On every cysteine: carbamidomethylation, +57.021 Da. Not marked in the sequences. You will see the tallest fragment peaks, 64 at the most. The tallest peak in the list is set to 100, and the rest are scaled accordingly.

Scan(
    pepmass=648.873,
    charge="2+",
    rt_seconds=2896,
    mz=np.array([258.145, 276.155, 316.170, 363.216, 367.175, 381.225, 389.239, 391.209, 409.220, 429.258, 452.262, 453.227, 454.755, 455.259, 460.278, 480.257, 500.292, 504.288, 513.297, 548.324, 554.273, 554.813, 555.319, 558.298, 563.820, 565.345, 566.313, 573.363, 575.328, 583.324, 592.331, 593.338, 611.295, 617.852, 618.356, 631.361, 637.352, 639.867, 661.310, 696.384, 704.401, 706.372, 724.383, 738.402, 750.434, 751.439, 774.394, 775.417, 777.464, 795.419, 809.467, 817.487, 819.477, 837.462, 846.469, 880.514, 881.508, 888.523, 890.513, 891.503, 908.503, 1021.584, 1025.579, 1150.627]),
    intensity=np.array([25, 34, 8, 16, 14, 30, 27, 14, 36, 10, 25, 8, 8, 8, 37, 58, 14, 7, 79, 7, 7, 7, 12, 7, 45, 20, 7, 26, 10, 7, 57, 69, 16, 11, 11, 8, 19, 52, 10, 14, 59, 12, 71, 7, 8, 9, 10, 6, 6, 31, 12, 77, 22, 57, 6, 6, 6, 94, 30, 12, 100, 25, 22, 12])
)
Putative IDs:
* LGTHALMLALEK: very high, 99%
Modified residues: none
Bond coverage: 11 of 11
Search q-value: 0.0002
Observed mass: 1295.731 Da
Interpreted peaks: y2-H2O 258.15; y2 276.16; int ALM 316.17; int GTHA 367.18; a4 381.23; y3 389.24; b4-H2O 391.21; b4 409.22; a5 452.26; int HALM 453.23; b9++ 454.76; b9++ isotope 455.26; y4 460.28; b5 480.26; y9-H2O++ 504.29; y9++ 513.30; y10-H2O++ 554.81; y10++ 563.82; a6 565.35; y5 573.36; b6-H2O 575.33; y11-H2O++ 583.32; y11++ 592.33; b6 593.34; precursor-H2O++ 639.87; a7 696.38; y6 704.40; b7-H2O 706.37; b7 724.38; a8 809.47; y7 817.49; b8 837.46; y8 888.52; b9 908.50; b10 1021.58; y9 1025.58; b11 1150.63

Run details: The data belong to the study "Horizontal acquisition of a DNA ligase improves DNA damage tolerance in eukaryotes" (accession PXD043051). Species of origin: Adineta vaga. Conditions of this sample: material: whole animal soluble protein extract. Proteins were proteolysed with trypsin. MS used: timsTOF Pro.